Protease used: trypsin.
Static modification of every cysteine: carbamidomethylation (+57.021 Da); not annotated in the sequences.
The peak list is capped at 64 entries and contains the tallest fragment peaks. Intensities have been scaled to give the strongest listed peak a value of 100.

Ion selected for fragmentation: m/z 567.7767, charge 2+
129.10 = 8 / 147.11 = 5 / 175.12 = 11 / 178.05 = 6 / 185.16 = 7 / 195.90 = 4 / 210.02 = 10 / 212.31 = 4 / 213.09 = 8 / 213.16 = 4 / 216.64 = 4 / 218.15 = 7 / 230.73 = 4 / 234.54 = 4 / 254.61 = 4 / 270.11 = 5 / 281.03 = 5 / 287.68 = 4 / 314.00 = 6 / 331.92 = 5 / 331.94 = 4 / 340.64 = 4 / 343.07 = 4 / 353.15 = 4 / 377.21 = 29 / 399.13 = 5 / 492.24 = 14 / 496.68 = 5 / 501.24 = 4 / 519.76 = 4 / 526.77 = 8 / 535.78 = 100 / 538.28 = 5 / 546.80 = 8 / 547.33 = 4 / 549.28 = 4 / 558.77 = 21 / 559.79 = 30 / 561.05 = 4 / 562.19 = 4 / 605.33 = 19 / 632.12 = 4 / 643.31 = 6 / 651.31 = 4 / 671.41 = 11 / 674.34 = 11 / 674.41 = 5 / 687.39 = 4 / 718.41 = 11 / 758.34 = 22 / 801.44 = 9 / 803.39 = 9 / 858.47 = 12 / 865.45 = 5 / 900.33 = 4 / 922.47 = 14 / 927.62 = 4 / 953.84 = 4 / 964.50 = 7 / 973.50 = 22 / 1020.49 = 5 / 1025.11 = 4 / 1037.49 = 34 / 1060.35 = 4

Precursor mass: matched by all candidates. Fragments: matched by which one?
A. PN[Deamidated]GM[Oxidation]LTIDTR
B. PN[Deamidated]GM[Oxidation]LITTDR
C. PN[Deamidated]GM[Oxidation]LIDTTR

Option C.

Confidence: near certain, 99%
Fragment ions: 175.12 y1, 377.21 y3, 492.24 y4, 605.33 y5, 718.41 y6, 865.45 y7, 922.47 y8, 1037.49 y9, 213.09 b2, 270.11 b3, 643.31 b6, 758.34 b7, 858.47 y8-64, 973.50 y9-64, 353.15 b4-64, 399.13 b4-18, 535.78 prec-64(2+), 558.77 prec-18(2+)